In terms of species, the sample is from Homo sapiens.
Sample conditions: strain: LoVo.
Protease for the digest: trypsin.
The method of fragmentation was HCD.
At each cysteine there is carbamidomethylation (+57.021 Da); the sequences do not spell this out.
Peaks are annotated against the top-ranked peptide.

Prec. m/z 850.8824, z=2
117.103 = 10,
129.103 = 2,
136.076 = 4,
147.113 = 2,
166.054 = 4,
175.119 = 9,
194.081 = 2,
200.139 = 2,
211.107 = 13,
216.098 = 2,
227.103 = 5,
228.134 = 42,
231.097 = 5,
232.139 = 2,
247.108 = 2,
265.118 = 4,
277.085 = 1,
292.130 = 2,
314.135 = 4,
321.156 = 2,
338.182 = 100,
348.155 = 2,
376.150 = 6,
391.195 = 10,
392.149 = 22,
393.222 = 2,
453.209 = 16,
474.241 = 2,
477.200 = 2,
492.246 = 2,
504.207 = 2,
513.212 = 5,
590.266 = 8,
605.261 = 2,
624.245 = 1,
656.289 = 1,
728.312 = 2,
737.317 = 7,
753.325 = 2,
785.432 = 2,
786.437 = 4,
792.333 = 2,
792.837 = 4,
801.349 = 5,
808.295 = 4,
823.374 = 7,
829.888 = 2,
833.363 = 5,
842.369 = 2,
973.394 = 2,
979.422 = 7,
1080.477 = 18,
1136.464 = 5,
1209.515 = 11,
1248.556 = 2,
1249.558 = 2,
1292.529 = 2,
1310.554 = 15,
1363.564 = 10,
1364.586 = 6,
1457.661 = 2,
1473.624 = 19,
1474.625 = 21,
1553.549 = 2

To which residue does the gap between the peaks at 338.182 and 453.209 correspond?
A gap of 115.027 fits asparagine (N) with deamidation, residue mass 115.027.

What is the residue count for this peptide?
Residue count: 13.

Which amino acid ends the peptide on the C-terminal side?
Arginine, written R.

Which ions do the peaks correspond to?
y1+	175.119
y2+	338.182
y3+	453.209
y4+	590.266
y5+	753.325
y7+	979.422
y8+	1080.477
y9+	1209.515
y9++	605.261
y10+	1310.554
y11+	1473.624
y11++	737.317
y12++	801.349
b2+	228.134
b3+	391.195
b4+	492.246
b10+	1248.556
b11+	1363.564
y2-NH3+	321.156
y10-H2O+	1292.529
y11-H2O++	728.312
y12-H2O++	792.333
y12-NH3++	792.837
b2-NH3+	211.107
b4-H2O+	474.241
b7-H2O+	833.363
a2+	200.139
parent-NH3++	842.369
int(EP)	227.103
int(TE)	231.097
int(YT-H2O)	247.108
int(YT)	265.118
int(QY)	292.130
int(PYHN[Deamidated])	513.212
imm Y	136.076
b10+ isotope	1249.558
y11+ isotope	1474.625

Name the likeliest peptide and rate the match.
VQYTETEPYHN[Deamidated]YR
Confidence: near certain

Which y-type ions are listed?
y1, y2, y3, y4, y5, y7, y8, y9, y10, y11 and y12.